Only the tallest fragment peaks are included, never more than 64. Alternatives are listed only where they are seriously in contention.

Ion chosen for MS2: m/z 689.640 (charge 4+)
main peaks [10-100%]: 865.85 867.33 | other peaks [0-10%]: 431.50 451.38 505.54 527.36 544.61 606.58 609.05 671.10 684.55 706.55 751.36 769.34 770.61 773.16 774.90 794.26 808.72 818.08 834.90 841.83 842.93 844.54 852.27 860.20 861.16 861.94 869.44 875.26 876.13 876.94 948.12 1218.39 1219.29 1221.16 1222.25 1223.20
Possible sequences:
1. (+304.21)-AEAERPEEQAEASGLK(+304.21)K(+304.21)	confident, 99%
Modifications: a TMTpro tag on the N-terminus, a TMTpro tag on K16 and a TMTpro tag on K17
Calculated mass: 2754.5334 Da
Matched intensity: 34%
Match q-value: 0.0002
Protein match: A-kinase anchor protein 12 (AKAP12, Q02952)
Protein positions: 1072-1088
Taxon: Homo sapiens
Observed mass: 2754.531 Da
Order not shown by the fragments: A1-E2, A3-R5, P6-E7, Q9-E11, A12-K16
Annotation:
m/z 431.50: b_5++
m/z 451.38: y_1
m/z 505.54: b_2
m/z 544.61: b_7++
m/z 606.58: y_6++
m/z 609.05: b_8++
m/z 751.36: y_15+++
m/z 769.34: b_16+++
m/z 770.61: y_9++
m/z 773.16: b_11++
m/z 842.93: b_13-H2O++
m/z 865.85: y_2-H2O
m/z 948.12: y_12++

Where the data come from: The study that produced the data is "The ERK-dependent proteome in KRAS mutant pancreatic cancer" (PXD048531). Species of origin: Homo sapiens. Recorded for this sample: material: cultured cells; health: pancreatic ductal adenocarcinoma (KRAS mutant); extract: total peptides (global proteome); multiplexed conditions: SCH772984 1 uM vs vehicle (DMSO), 1 h and 24 h; fraction: 16. Enzyme used for proteolysis: trypsin. Acquisition: CID on Orbitrap Fusion Lumos. Fragments were measured at unit resolution, so match them within 0.5 m/z.